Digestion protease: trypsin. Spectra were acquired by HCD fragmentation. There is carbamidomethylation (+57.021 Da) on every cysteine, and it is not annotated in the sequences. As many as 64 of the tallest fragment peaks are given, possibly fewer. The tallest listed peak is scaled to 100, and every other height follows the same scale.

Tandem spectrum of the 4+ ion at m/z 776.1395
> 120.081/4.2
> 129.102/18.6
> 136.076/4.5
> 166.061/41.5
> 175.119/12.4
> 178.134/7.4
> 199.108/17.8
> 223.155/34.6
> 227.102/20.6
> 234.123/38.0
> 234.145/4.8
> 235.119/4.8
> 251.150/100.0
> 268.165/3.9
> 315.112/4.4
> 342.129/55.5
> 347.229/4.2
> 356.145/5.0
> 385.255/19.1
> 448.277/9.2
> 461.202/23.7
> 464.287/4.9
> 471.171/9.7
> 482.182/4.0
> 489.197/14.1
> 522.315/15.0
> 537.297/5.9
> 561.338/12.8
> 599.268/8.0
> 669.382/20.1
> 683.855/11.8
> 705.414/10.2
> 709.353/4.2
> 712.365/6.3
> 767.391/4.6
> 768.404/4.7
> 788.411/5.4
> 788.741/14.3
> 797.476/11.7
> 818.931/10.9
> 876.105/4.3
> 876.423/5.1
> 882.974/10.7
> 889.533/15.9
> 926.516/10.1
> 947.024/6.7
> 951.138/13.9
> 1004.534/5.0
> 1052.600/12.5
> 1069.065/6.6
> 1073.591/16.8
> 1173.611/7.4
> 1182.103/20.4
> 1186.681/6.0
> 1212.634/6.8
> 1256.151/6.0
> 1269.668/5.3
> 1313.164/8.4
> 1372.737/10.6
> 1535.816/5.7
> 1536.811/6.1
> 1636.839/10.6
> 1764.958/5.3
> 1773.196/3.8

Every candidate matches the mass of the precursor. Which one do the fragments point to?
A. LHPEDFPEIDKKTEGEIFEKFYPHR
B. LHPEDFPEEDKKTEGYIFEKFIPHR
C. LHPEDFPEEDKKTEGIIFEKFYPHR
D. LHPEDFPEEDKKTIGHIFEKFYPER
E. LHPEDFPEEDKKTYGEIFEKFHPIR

The peptide is LHPEDFPEEDKKTYGEIFEKFHPIR (E).

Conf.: 0.99
Matched peaks:
  251.150 b2
  342.129 internal-PED
  223.155 a2
  227.102 internal-PE
  1182.103 y19^2+
  669.382 y5
  385.255 y3
  199.108 internal-PE-28
  1073.591 y8
  522.315 y4
  788.741 y19^3+ iso1
  489.197 internal-PEDF
  951.138 y23^3+
  175.119 y1
  797.476 y6
  818.931 y13^2+
  882.974 y14^2+
  1372.737 y11
  1636.839 y13
  926.516 y7
  471.171 internal-PEED
  1313.164 y21^2+
  599.268 internal-PEEDK
  947.024 y15^2+
  1069.065 y17^2+
  1536.811 y12 iso1
  1186.681 y9
  537.297 y8^2+
  1535.816 y12
  788.411 y19^3+
  1764.958 y14
  356.145 internal-PEE
  1004.534 y16^2+
  235.119 internal-HP
  768.404 y12^2+
  136.076 imm. Y
  120.081 imm. F